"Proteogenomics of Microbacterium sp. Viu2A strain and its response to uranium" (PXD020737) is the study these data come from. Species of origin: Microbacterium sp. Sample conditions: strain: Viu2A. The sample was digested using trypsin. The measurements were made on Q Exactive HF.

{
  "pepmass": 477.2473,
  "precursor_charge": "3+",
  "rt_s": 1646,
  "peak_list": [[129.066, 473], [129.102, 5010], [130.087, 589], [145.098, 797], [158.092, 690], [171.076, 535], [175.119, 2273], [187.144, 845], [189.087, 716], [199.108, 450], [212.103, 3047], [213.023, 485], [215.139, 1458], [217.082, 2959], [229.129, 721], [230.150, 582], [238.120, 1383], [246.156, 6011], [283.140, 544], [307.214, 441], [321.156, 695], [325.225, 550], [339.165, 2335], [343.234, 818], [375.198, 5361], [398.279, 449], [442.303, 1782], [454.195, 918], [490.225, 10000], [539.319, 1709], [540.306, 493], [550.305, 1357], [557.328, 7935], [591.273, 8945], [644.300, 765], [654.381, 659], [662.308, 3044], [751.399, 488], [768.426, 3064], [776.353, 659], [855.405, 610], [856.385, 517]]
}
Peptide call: KTLVDPNATDEAR 99%
PTMs: none; Theoretical neutral mass: 1428.7209 Da; Explained intensity: 80%; Order not fixed by the main ion series: K1-T2
Matched peaks: {"490.225": "y4", "591.273": "y5", "557.328": "b5", "246.156": "y2", "375.198": "y3", "768.426": "b7", "212.103": "int PN", "662.308": "y6", "217.082": "int TD", "175.119": "y1", "442.303": "b4", "539.319": "b5-H2O", "215.139": "int TL", "187.144": "int TL-CO", "343.234": "b3", "644.300": "y6-H2O", "229.129": "y2-NH3", "189.087": "int TD-CO", "158.092": "y1-NH3", "654.381": "b6", "776.353": "y7", "230.150": "b2", "325.225": "b3-H2O", "283.140": "int PNA", "856.385": "y8-NH3", "540.306": "b5-NH3", "751.399": "b7-NH3"}